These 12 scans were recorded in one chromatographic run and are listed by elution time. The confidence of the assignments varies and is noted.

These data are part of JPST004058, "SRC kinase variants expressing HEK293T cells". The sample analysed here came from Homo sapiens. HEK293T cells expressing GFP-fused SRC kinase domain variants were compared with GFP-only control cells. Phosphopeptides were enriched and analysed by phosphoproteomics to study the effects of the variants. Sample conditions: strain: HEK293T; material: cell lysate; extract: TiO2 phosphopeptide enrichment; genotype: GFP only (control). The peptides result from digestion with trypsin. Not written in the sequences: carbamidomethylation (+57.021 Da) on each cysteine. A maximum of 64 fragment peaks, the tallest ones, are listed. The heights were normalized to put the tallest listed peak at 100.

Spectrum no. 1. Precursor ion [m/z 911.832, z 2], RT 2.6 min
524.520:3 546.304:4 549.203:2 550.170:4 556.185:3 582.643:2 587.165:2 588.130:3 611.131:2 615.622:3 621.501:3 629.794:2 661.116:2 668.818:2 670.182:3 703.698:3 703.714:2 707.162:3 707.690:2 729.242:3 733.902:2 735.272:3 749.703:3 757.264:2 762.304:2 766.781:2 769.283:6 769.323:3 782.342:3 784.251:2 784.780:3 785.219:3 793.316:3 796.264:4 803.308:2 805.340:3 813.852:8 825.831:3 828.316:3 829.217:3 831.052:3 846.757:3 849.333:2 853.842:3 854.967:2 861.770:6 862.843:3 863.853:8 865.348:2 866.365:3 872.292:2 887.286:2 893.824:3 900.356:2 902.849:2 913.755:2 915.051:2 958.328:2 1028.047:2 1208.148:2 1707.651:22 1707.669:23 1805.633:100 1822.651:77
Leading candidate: QKPES(+79.97)DDDS(+79.97)DRENK (prob. 60%)
Measured neutral mass: 1821.649 Da
What each peak is: 546.304 = y(4) | 782.342 = b(7)-98 | 828.316 = y(6) | 862.843 = parent-98^2 | 1822.651 = parent

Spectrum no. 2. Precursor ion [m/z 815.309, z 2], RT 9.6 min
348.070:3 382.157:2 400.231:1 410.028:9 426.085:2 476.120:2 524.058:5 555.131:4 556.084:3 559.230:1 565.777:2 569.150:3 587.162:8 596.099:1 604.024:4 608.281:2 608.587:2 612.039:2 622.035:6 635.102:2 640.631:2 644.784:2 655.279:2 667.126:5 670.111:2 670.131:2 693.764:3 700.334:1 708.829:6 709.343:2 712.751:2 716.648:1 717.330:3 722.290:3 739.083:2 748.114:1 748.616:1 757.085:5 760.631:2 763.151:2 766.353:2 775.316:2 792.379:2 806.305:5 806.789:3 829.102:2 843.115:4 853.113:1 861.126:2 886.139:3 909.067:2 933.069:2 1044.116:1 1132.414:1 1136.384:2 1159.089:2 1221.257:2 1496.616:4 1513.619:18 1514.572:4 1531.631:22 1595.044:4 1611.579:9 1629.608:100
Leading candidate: DQHLNNS(+79.97)SSS(+79.97)PQR (prob. 30%); else DQHLNNSS(+79.97)SS(+79.97)PQR (prob. 25%); else DQHLNNSSS(+79.97)S(+79.97)PQR (prob. 15%); else DQHLNNS(+79.97)S(+79.97)SSPQR (prob. 5%)
Measured neutral mass: 1628.603 Da
What each peak is (best match): 400.231 = y(3) | 608.281 = b(5) | 693.764 = y(11)^2 | 806.305 = parent-18^2 | 806.789 = parent-17^2 | 1132.414 = b(10)-98 | 1136.384 = y(9) | 1514.572 = y(12) | 1629.608 = parent

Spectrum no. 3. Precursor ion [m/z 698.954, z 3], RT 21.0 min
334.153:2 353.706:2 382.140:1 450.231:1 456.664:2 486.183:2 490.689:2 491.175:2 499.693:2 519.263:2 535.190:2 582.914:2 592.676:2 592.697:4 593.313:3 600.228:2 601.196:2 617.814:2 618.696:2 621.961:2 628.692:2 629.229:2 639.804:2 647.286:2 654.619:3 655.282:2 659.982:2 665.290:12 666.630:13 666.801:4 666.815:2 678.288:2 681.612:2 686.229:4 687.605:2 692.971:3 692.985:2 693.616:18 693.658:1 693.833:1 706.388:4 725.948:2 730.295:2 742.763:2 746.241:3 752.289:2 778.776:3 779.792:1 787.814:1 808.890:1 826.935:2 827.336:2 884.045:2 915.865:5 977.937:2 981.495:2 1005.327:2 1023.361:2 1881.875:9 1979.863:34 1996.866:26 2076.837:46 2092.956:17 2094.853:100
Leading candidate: QHCRT(+79.97)PSS(+79.97)SSTLAYSPR (prob. 40%); else QHCRT(+79.97)PS(+79.97)SSSTLAYSPR (prob. 40%); else QHCRT(+79.97)PSSS(+79.97)STLAYSPR (prob. 5%)
Measured neutral mass: 2093.840 Da
What each peak is (best match): 382.140 = b(5)^2 | 592.676 = b(9)-17^2 | 593.313 = y(5) | 601.196 = b(9)^2 | 617.814 = y(12)-98^2 | 665.290 = b(5)-98 | 666.801 = y(12)^2 | 686.229 = b(11)-18^2 | 706.388 = y(6) | 742.763 = b(12)-18^2 | 746.241 = b(5)-17 | 778.776 = b(13)-17^2 | 981.495 = y(9) | 2094.853 = parent

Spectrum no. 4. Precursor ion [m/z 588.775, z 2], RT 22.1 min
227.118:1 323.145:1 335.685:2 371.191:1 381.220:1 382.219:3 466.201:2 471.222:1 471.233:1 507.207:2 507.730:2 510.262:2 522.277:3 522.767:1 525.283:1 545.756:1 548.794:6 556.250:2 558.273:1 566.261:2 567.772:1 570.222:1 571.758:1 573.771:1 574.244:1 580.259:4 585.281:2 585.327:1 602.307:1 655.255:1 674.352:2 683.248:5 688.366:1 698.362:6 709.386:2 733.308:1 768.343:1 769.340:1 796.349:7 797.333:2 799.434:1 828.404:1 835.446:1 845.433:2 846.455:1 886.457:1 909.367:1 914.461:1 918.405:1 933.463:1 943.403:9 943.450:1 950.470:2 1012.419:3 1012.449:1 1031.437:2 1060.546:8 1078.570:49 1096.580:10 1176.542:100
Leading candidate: SRGS(+79.97)TNLFSK (prob. 55%); else S(+79.97)RGSTNLFSK (prob. 40%)
Measured neutral mass: 1175.535 Da
What each peak is (best match): 381.220 = y(3) | 471.233 = b(5)-98 | 507.207 = b(9)-17^2 | 580.259 = parent-17^2 | 585.281 = b(6)-98 | 655.255 = a(6) | 683.248 = b(6) | 698.362 = b(7)-98 | 709.386 = y(6) | 768.343 = a(7) | 796.349 = b(7) | 835.446 = y(8)-98 | 845.433 = b(8)-98 | 943.403 = b(8) | 1012.419 = b(9)-18 | 1176.542 = parent

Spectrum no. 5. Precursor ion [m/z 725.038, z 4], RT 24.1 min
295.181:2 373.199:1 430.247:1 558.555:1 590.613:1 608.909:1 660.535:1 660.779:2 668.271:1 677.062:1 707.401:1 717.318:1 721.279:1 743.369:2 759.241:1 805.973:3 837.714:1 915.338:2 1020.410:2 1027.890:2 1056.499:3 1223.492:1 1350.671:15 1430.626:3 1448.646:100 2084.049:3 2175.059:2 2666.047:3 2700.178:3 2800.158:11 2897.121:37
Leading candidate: CAHLCMDS(+79.97)VKTSDDEVGS(+79.97)PKEESR (prob. 25%); else CAHLCMDSVKTS(+79.97)DDEVGS(+79.97)PKEESR (prob. 20%); else CAHLCMDSVKT(+79.97)SDDEVGS(+79.97)PKEESR (prob. 10%)
Measured neutral mass: 2896.123 Da
What each peak is (best match): 373.199 = y(6)^2 | 805.973 = y(20)^3 | 915.338 = b(15)^2 | 1027.890 = b(18)-98^2 | 2666.047 = y(22) | 2897.121 = parent

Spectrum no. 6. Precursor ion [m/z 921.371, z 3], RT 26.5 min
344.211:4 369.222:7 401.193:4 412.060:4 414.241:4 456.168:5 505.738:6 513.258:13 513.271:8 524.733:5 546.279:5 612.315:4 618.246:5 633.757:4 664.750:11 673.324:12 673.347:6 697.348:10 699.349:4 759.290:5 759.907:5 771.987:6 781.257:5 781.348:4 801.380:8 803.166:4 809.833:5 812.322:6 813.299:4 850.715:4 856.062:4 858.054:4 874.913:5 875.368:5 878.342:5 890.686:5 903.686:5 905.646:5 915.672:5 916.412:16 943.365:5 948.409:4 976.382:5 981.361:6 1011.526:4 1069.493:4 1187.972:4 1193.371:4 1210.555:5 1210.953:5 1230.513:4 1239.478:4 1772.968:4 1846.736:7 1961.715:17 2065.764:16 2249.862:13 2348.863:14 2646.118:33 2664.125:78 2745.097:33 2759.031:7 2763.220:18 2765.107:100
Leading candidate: RQPMPSPSEGSLS(+79.97)S(+79.97)GGMDQGSDAPAR (prob. 40%); else RQPMPSPSEGS(+79.97)LSS(+79.97)GGMDQGSDAPAR (prob. 35%); else RQPMPSPSEGS(+79.97)LS(+79.97)SGGMDQGSDAPAR (prob. 5%); else RQPMPSPS(+79.97)EGSLSS(+79.97)GGMDQGSDAPAR (prob. 5%)
Measured neutral mass: 2761.091 Da
What each peak is (best match): 401.193 = y(8)^2 | 414.241 = y(4) | 505.738 = b(9)^2 | 513.258 = b(4) | 664.750 = y(13)^2 | 673.324 = y(7) | 697.348 = b(6) | 801.380 = y(8) | 916.412 = y(9) | 981.361 = b(18)^2 | 1230.513 = y(13)-98 | 1239.478 = y(24)^2 | 1961.715 = b(18) | 2065.764 = y(20) | 2249.862 = y(22) | 2348.863 = b(22)

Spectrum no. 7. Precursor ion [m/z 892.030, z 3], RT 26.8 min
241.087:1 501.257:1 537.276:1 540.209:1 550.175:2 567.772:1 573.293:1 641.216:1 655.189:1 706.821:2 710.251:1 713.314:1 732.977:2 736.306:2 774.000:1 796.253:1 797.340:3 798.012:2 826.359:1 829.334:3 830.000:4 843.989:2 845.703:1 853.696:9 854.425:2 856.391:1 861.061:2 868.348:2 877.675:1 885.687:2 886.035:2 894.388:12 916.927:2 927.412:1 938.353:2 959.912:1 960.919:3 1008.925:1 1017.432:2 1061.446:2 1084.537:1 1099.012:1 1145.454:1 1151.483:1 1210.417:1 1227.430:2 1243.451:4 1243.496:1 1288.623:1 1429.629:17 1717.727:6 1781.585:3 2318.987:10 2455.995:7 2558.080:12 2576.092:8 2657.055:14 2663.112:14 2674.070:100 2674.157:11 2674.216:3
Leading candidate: STS(+79.97)PTSDSISSSSSSADDHYEFATK (prob. 50%); else S(+79.97)TSPTSDSISSSSSSADDHYEFATK (prob. 5%)
Measured neutral mass: 2673.068 Da
What each peak is (best match): 641.216 = b(6) | 829.334 = y(23)^3 | 938.353 = b(9)-18 | 959.912 = y(18)^2 | 1008.925 = y(19)-17^2 | 1017.432 = y(19)^2 | 1151.483 = y(22)-17^2 | 1243.496 = y(23)^2 | 2318.987 = y(22) | 2674.070 = parent

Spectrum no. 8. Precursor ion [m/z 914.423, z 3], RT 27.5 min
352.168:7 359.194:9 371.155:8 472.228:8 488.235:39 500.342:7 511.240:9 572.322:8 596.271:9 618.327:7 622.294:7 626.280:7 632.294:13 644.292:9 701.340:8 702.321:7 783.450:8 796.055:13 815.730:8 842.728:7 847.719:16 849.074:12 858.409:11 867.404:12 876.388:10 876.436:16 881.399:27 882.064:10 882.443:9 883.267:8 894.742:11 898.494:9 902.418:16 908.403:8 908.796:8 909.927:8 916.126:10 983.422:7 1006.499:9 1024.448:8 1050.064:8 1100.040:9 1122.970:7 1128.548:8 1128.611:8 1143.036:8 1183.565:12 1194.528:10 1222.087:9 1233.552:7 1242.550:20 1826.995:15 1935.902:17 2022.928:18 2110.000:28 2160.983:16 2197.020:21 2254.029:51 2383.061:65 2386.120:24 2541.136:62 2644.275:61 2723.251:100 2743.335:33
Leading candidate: VTGTEGSSSTLVDYTSTSSTGGS(+79.97)PVRK (prob. 70%); else VTGTEGSSSTLVDYTSTSST(+79.97)GGSPVRK (prob. 10%)
Measured neutral mass: 2740.247 Da
What each peak is (best match): 359.194 = b(4) | 488.235 = b(5) | 622.294 = y(12)^2 | 632.294 = b(7) | 783.450 = y(8)-98 | 847.719 = y(25)^3 | 881.399 = y(26)^3 | 908.403 = parent-18^3 | 1006.499 = y(20)-98^2 | 1143.036 = y(23)-98^2 | 1222.087 = y(25)-98^2 | 1233.552 = y(24)-18^2 | 1242.550 = y(24)^2 | 1935.902 = y(18) | 2022.928 = y(19) | 2110.000 = y(20) | 2197.020 = y(21) | 2254.029 = y(22) | 2383.061 = y(23) | 2386.120 = y(24)-98 | 2541.136 = y(25)

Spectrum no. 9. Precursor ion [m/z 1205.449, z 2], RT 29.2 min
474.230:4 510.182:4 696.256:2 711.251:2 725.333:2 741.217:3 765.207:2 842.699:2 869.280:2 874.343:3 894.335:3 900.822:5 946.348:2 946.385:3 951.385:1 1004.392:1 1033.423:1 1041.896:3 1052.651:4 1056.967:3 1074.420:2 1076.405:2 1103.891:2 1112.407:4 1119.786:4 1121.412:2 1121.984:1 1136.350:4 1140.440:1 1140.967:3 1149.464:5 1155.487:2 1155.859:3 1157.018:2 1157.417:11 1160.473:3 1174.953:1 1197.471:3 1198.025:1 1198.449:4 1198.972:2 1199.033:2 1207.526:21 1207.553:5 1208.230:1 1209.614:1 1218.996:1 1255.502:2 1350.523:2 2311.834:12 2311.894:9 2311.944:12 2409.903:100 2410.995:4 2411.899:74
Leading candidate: GSDYSWSYQT(+79.97)PPSS(+79.97)PSSSSSR (prob. 20%); else GSDYSWSYQT(+79.97)PPSSPSSSS(+79.97)SR (prob. 15%); else GSDYSWSYQT(+79.97)PPSSPSSSSS(+79.97)R (prob. 15%); else GSDYSWSYQT(+79.97)PPSSPSSS(+79.97)SSR (prob. 15%)
Measured neutral mass: 2408.883 Da
What each peak is (best match): 510.182 = b(5) | 696.256 = b(6) | 874.343 = y(8) | 946.348 = b(8) | 1074.420 = b(9) | 1155.487 = y(11) | 2409.903 = parent

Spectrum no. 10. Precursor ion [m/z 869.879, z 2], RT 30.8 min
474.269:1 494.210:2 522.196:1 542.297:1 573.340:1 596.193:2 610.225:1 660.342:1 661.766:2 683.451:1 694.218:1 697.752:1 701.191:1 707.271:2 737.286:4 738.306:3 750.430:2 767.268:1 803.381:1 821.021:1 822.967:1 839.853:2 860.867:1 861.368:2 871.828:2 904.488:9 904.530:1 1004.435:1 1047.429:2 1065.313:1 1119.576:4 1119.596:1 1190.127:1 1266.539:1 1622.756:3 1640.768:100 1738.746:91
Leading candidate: (+42.01)-S(+79.97)ESGHSQPGLYGIER (prob. 75%); else (+42.01)-SES(+79.97)GHSQPGLYGIER (prob. 15%)
Measured neutral mass: 1737.743 Da
What each peak is (best match): 474.269 = y(4) | 522.196 = b(5)-98 | 661.766 = b(12)^2 | 737.286 = b(7)-98 | 860.867 = parent-18^2 | 861.368 = parent-17^2 | 904.488 = y(8) | 1004.435 = b(10)-98 | 1119.576 = y(10) | 1738.746 = parent

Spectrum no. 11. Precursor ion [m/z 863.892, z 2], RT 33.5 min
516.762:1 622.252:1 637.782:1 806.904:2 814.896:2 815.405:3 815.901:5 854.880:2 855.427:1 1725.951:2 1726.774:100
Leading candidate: TLDRS(+79.97)GDLGDMEPLK (prob. 45%); else T(+79.97)LDRSGDLGDMEPLK (prob. 15%)
Measured neutral mass: 1725.769 Da
What each peak is (best match): 814.896 = parent-98^2 | 815.405 = parent-98^2 isotope | 815.901 = parent-98^2 2nd isotope | 854.880 = parent-18^2 | 1726.774 = parent

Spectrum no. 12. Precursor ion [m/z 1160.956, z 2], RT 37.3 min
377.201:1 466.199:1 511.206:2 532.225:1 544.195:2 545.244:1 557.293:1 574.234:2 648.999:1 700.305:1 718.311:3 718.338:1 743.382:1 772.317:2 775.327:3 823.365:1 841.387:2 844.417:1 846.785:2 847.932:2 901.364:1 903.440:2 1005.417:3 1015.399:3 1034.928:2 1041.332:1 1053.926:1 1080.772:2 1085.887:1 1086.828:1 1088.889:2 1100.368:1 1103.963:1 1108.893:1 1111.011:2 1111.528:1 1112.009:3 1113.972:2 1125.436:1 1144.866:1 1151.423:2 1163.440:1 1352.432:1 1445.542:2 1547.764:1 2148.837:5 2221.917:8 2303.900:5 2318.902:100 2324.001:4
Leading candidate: TATEEWGTEDWNEDLS(+79.97)ETK (prob. 85%); else TATEEWGTEDWNEDLSET(+79.97)K (prob. 5%)
Modified residues: phosphorylation on S16; Calculated mass: 2319.9056 Da; Measured neutral mass: 2319.897 Da
What each peak is (best match): 377.201 = y(3) | 532.225 = b(5) | 544.195 = y(4) | 700.305 = b(6)-18 | 718.311 = b(6) | 772.317 = y(6) | 775.327 = b(7) | 901.364 = y(7) | 1005.417 = b(9) | 1015.399 = y(8) | 1445.542 = y(11) | 2148.837 = y(17)